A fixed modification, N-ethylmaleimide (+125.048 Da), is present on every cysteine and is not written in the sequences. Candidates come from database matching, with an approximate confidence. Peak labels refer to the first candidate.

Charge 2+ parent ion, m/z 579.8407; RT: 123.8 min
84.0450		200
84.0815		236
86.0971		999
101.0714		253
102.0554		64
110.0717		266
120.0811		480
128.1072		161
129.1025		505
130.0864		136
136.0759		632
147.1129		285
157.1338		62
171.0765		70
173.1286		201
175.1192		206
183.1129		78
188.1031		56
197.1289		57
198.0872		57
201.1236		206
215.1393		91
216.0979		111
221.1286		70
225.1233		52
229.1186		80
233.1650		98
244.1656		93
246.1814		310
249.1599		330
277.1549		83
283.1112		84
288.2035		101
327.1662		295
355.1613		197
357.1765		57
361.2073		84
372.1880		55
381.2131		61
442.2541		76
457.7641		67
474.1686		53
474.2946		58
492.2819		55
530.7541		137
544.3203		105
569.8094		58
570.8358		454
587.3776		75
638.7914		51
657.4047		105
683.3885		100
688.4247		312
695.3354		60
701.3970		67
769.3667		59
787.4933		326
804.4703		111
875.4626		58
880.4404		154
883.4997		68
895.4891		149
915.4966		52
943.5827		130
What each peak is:
ion	m/z
y1 +K	147.1129
y2 +V	246.1814
y3 +D	361.2073
y4 +I	474.2946
y5 +I	587.3776
y6 +T	688.4247
y7 +V	787.4933
y9 +GV	943.5827
b2 +QS	216.0979
b4 +GV	372.1880
y1-H2O	129.1025
y1-NH3	130.0864
b2-H2O	198.0872
b4-NH3	355.1613
b9-H2O	895.4891
a1	101.0714
a2	188.1031
prec-H2O(2+)	570.8358
immonium Q-NH3	84.0450
immonium K-NH3	84.0815
immonium L/I	86.0971
Proposed sequence: QSGVVTIIDVK
Probability correct: 0.99
Also possible: none in contention
Modified residues: none
Formula: C51H91N13O17
Monoisotopic mass: 1157.6656 Da
Precursor mass error: +1.1 ppm
Matched intensity: 48%
Bonds covered: 8 of 10
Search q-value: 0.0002
From protein: Breast carcinoma-amplified sequence 3 homolog (rudhira, Q8SY41)
Measured neutral mass: 1157.667 Da
Probable second peptide in the scan: LDQFIQQLR [z=2] - y1 175.1192, b2 229.1186, y2 288.2035, b3 357.1765, y4 544.3203, y5 657.4047, y6 804.4703

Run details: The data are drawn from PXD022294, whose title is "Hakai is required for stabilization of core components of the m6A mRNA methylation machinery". Sample origin: Drosophila melanogaster. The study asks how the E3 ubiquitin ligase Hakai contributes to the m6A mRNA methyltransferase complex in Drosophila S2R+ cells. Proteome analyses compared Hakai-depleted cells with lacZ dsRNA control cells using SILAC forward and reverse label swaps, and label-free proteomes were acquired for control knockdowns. Conditions of this sample: strain: S2R+; material: cells; genotype: control knockdown (lacZ dsRNA). Digest: trypsin. Setup: Q Exactive Plus, HCD.